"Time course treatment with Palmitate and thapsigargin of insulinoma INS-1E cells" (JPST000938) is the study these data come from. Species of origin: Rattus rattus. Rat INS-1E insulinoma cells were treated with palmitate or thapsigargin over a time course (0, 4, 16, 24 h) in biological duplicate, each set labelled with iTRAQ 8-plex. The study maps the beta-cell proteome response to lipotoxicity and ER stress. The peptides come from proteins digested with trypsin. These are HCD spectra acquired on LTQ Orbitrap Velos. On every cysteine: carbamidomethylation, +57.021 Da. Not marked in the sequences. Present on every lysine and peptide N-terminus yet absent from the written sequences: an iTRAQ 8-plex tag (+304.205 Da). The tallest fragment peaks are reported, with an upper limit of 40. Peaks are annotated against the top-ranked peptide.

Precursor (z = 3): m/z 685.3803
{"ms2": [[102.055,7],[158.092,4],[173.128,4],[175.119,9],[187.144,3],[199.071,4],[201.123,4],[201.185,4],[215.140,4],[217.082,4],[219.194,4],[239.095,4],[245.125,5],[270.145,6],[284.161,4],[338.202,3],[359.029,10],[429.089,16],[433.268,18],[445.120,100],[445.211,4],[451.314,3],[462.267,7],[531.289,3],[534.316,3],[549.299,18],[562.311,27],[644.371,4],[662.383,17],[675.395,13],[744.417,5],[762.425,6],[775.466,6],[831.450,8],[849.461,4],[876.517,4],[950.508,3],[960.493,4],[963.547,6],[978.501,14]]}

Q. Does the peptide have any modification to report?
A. No, nothing to report.

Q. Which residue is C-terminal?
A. R, arginine.

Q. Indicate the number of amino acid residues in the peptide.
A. Residues: 16.

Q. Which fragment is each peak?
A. 175.12 = y1, 462.27 = y4, 549.30 = y5, 662.38 = y6, 775.47 = y7, 876.52 = y8, 963.55 = y9, 433.27 = b1, 562.31 = b2, 675.40 = b3, 762.43 = b4, 849.46 = b5, 978.50 = b6, 158.09 = y1-NH3, 245.13 = y2-NH3, 531.29 = y5-H2O, 644.37 = y6-H2O, 744.42 = b4-H2O, 831.45 = b5-H2O, 960.49 = b6-H2O, 534.32 = a2, 950.51 = a6, 173.13 = internal-LS-CO, 187.14 = internal-TL-CO, 199.07 = internal-SE-H2O, 201.12 = internal-LS, 215.14 = internal-TL, 217.08 = internal-SE, 102.06 = imm. E

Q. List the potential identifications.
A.
* QELSSELSTLLSSLSR (firm)